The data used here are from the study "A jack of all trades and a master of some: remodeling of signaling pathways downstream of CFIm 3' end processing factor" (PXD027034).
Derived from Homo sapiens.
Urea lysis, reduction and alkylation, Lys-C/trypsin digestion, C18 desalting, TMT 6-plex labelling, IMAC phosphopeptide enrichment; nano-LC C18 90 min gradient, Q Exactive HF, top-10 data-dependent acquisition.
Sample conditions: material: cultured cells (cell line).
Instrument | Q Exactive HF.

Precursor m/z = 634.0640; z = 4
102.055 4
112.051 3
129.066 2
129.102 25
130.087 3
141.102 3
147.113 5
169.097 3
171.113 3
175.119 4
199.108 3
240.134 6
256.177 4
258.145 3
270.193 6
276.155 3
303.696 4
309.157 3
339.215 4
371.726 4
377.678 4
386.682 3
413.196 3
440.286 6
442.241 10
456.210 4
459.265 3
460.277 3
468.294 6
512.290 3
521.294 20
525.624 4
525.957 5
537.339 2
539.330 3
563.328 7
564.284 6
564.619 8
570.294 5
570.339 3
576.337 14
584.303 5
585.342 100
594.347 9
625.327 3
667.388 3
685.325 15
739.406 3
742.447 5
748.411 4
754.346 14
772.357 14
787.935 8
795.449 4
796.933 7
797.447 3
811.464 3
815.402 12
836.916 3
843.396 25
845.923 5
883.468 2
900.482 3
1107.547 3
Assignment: RVGEQDSAPTQEKPTS[+79.9663]PGKAIEK (prob. 90%); else RVGEQDSAPTQEKPT[+79.9663]SPGKAIEK (prob. 5%)
Too few site-determining ions to place the modification firmly.
PTMs: phosphorylation on S16; Chemical formula: C103H174N31O41P; Calculated monoisotopic mass: 2532.2221 Da; Explained intensity: 45%; Protein match: Sorbin and SH3 domain-containing protein 1 (SORBS1, Q9BX66); Protein positions: 335-357; Order taken from the database: R1-V2, G3-E4, P9-K13, P14-S16, P17-K19, A20-I21
Annotated peaks for the first candidate:
* 843.396 = b8
* 129.102 = y1-H2O
* 685.325 = b6
* 754.346 = b7-H2O
* 772.357 = b7
* 815.402 = a8
* 442.241 = b4
* 564.619 = y15³⁺ iso1
* 796.933 = y15-H3PO4²⁺
* 564.284 = y15³⁺
* 570.294 = b5
* 742.447 = y7
* 584.303 = internal-PTQEK
* 147.113 = y1
* 845.923 = y15²⁺
* 748.411 = y14-H3PO4²⁺
* 456.210 = internal-PTQE
* 256.177 = b2
* 102.055 = E immonium
* 371.726 = y7²⁺
* 377.678 = b7-H2O²⁺
* 460.277 = y4
* 386.682 = b7²⁺
* 811.464 = y8-H3PO4
* 276.155 = y2
* 1107.547 = y10
* 413.196 = b8-H2O²⁺
* 797.447 = y15-H3PO4²⁺ iso1
* 130.087 = y1-NH3
* 258.145 = y2-H2O
* 836.916 = y15-H2O²⁺